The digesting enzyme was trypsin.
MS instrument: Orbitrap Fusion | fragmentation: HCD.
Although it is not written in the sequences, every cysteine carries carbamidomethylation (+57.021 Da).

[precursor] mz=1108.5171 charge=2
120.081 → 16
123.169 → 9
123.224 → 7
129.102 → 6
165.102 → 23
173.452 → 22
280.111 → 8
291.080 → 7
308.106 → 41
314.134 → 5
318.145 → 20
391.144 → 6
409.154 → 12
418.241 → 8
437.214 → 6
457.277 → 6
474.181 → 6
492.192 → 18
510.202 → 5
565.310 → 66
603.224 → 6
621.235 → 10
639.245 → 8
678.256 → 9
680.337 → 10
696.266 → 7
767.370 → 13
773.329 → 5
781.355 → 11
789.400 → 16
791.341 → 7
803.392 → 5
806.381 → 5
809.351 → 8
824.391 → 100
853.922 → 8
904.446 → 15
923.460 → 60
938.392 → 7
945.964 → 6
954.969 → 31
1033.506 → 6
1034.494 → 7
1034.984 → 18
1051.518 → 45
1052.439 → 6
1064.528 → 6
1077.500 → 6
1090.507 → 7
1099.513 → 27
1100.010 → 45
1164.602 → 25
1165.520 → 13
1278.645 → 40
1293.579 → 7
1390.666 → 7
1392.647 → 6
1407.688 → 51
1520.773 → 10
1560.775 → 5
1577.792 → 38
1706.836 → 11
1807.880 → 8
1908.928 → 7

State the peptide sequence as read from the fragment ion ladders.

The precursor at m/z 1108.5171, charge 2+, has a neutral mass of 2215.020 Da.

y ladder, starting at 19.018 for water plus a proton, read from the C-terminus:
y ion 418.241: +399.223 = residues left unassigned
y ion 565.310: +147.069 = F
y ion 680.337: +115.027 = D
y ion 767.370: +87.033 = S
y ion 824.391: +57.021 = G
y ion 923.460: +99.069 = V
y ion 1051.518: +128.058 = Q
y ion 1164.602: +113.084 = L/I
y ion 1278.645: +114.043 = N
y ion 1407.688: +129.043 = E
y ion 1520.773: +113.085 = L/I
y ion 1577.792: +57.019 = G
y ion 1706.836: +129.044 = E
y ion 1807.880: +101.044 = T
y ion 1908.928: +101.048 = T
Interval from the last y ion to the full peptide (MH+): 307.10 = a gap consistent with C(+57.02) + F

For the b series, read from the N-terminus and start from a proton (1.007):
b2 308.106: +307.099 = a gap consistent with C(+57.02) + F
b3 409.154: +101.048 = T
b4 510.202: +101.048 = T
b5 639.245: +129.043 = E
b6 696.266: +57.021 = G
b7 809.351: +113.085 = L/I
b8 938.392: +129.041 = E
b9 1052.439: +114.047 = N
b10 1165.520: +113.081 = L/I
b11 1293.579: +128.059 = Q
b12 1392.647: +99.068 = V

These singly charged ions give only part of the sequence: <307.099>TTEGLENLQVGSDF<399.223>. I and L are not distinguished.

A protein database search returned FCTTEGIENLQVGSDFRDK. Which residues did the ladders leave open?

307.099: FC[Carbamidomethyl], 307.099 by calculation
399.223: RDK, 399.223 by calculation
Its calculated mass is 2215.022 Da, and the precursor gives 2215.020.

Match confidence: 0.99
Peak labels:
120.08	imm F
129.10	y1-H2O
280.11	a2
308.11	b2
391.14	b3-H2O
409.15	b3
418.24	y3
492.19	b4-H2O
510.20	b4
565.31	y4
621.24	b5-H2O
639.25	b5
678.26	b6-H2O
680.34	y5
696.27	b6
767.37	y6
781.36	a7
789.40	y14 2+
791.34	b7-H2O
806.38	y7-H2O
809.35	b7
824.39	y7
853.92	y15 2+
904.45	y16 2+
923.46	y8
938.39	b8
945.96	y17-H2O 2+
954.97	y17 2+
1033.51	y9-H2O
1034.49	y9-NH3
1034.98	y18 2+
1051.52	y9
1052.44	b9
1099.51	precursor-H2O 2+
1100.01	precursor-NH3 2+
1164.60	y10
1165.52	b10
1278.65	y11
1293.58	b11
1390.67	y12-NH3
1392.65	b12
1407.69	y12
1520.77	y13
1560.78	y14-NH3
1577.79	y14
1706.84	y15
1807.88	y16
1908.93	y17